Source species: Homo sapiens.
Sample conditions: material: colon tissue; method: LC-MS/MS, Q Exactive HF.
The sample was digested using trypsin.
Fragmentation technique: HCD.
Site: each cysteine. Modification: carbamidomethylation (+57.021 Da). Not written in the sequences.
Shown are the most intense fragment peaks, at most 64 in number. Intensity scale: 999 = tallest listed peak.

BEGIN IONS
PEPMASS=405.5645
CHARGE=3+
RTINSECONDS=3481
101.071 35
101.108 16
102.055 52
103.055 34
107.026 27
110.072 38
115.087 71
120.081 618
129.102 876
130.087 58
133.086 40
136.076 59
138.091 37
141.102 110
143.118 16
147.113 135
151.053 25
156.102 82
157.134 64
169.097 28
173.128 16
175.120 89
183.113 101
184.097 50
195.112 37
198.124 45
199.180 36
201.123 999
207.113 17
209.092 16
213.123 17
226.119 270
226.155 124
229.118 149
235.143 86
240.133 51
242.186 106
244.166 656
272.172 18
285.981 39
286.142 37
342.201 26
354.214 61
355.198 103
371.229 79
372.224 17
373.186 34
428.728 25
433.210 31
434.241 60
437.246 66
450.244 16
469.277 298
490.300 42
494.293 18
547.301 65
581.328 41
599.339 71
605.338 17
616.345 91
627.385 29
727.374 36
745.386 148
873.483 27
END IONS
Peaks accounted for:
y1: 147.113
y2: 244.166
y3: 372.224
y4: 469.277
y4++: 235.143
y5: 616.345
y6: 745.386
y7: 873.483
y7++: 437.246
b2: 229.118
b3: 342.201
b5: 599.339
y1-H2O: 129.102
y1-NH3: 130.087
y2-H2O: 226.155
y3-H2O: 354.214
y3-NH3: 355.198
y6-H2O: 727.374
y7-NH3++: 428.728
b5-H2O: 581.328
a2: 201.123
internal-PQ-CO: 198.124
internal-PQ: 226.119
internal-LK: 242.186
internal-LKE: 371.229
internal-FPQ: 373.186
imm. Q: 101.071
imm. K: 101.108
imm. E: 102.055
imm. F: 120.081
Hits:
* DLLKEFPQPK (99%)
Elemental formula: C57H91N13O16 | Matched intensity: 79% | Bonds covered: 8 of 9 | Precursor neutral mass: 1213.672 Da | Order taken from the database: D1-L2